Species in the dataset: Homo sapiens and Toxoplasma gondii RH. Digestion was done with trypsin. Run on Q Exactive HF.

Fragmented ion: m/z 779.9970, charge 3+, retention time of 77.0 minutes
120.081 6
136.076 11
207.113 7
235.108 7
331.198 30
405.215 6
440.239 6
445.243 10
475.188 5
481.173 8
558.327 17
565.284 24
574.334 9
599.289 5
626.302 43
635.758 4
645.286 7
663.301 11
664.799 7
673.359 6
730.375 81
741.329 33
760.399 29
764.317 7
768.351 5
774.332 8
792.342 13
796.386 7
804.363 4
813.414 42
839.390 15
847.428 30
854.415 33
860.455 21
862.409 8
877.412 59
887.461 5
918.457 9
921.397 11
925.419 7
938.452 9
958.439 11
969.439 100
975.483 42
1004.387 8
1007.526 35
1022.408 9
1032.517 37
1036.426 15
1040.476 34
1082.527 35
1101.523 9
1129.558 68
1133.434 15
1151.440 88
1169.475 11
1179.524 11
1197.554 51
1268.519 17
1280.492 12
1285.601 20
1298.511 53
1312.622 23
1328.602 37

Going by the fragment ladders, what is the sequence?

Charge 3+ and m/z 779.9970 put the neutral mass of the precursor at 2336.969 Da.

y series, read from the C-terminus, starting from water plus a proton (19.018):
y 331.198: +312.180 = an unread stretch
y 445.243: +114.045 = N
y 558.327: +113.084 = L/I
y 673.359: +115.032 = D
y 730.375: +57.016 = G
y 877.412: +147.037 = M(+15.99)
y 1040.476: +163.064 = Y
Remainder from the last y ion to MH+: 1297.50 = an unread stretch

b ions: N-terminus first, starting mass one proton (1.007):
b 405.215: +404.208 = an unread stretch
b 663.301: +258.086 = a gap consistent with E + E
b 792.342: +129.041 = E
b 921.397: +129.055 = E
b 1036.426: +115.029 = D
b 1151.440: +115.014 = D
b 1298.511: +147.071 = F

That gives [404.208][258.086]EEDDFYM(ox)GDLN[312.180]; these steps do not settle the rest. L stands for leucine or isoleucine, which have the same mass.

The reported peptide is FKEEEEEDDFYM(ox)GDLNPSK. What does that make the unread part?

FKE accounts for the 404.208 gap (calc. 404.206).
EE accounts for the 258.086 gap (calc. 258.085).
PSK accounts for the 312.180 gap (calc. 312.180).
Peptide mass: 2336.963 Da (calculated).

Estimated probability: 99%
Peak identities:
b9	1151.440
y7	730.375
y8	877.412
b10	1298.511
y8-CH4SO	813.414
y9	1040.476
y3	331.198
y5	558.327
b8	1036.426
b9-H2O	1133.434
b6	792.342
b10-H2O	1280.492
Y immonium	136.076
b5	663.301
b7	921.397
y4	445.243
b16(2+)	1004.387
b5-H2O	645.286
y6	673.359
F immonium	120.081
b3	405.215